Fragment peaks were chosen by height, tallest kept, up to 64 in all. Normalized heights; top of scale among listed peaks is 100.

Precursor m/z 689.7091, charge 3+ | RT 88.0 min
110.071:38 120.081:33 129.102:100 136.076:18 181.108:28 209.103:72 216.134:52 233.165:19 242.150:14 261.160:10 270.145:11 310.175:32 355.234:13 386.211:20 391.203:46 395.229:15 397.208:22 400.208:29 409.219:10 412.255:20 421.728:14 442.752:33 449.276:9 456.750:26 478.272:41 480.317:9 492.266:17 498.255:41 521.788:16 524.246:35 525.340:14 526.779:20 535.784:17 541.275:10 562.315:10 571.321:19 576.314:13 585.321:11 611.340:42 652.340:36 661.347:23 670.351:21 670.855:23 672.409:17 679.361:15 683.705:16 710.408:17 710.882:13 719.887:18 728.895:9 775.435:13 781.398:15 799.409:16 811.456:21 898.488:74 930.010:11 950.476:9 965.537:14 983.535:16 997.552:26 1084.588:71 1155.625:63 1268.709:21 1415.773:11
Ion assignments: 310.18 [y_2], 397.21 [y_3], 498.26 [y_4], 611.34 [y_5], 710.41 [y_6], 811.46 [y_7], 898.49 [y_8], 997.55 [y_9], 1084.59 [y_10], 1155.63 [y_11], 1268.71 [y_12], 1415.77 [y_13], 930.01 [y_17(2+)], 965.54 [y_18(2+)], 209.10 [b_2], 409.22 [b_4], 524.25 [b_5], 652.34 [b_6], 799.41 [b_7], 400.21 [b_7(2+)], 456.75 [b_8(2+)], 983.54 [b_9], 492.27 [b_9(2+)], 535.78 [b_10(2+)], 585.32 [b_11(2+)], 679.36 [b_13(2+)], 728.90 [b_14(2+)], 781.40 [b_7-18], 526.78 [b_10-18(2+)], 576.31 [b_11-18(2+)], 670.35 [b_13-18(2+)], 719.89 [b_14-18(2+)], 181.11 [a_2], 683.71 [precursor-18(3+)], 216.13 [int(SK)], 233.17 [int(FL-28)], 261.16 [int(FL)], 110.07 [H immonium], 120.08 [F immonium], 136.08 [Y immonium], 670.86 [b_13-18(2+) isotope]
Rank 1: HASLDKFLASVSTVLTSKY
Reliability: 0.99
Not ruled out: nothing close
Formula: C94H151N23O29
Error: +0.3 ppm
Matched intensity: 69%
Bond coverage: 16 of 18
Protein's organism: Homo sapiens
Observed mass: 2066.105 Da
Order taken from the database: S3-L4, K18-Y19

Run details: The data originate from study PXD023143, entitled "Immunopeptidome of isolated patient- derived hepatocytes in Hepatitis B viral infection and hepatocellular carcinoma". Sample source (organism): Homo sapiens. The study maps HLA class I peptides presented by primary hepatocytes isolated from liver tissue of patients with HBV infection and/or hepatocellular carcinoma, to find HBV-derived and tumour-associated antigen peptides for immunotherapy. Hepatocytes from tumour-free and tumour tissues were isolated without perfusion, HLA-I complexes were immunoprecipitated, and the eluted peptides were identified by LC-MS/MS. Was there a digestion step? No, the peptides were measured without protease treatment. Fragmentation by HCD; spectra measured on Orbitrap Fusion Lumos.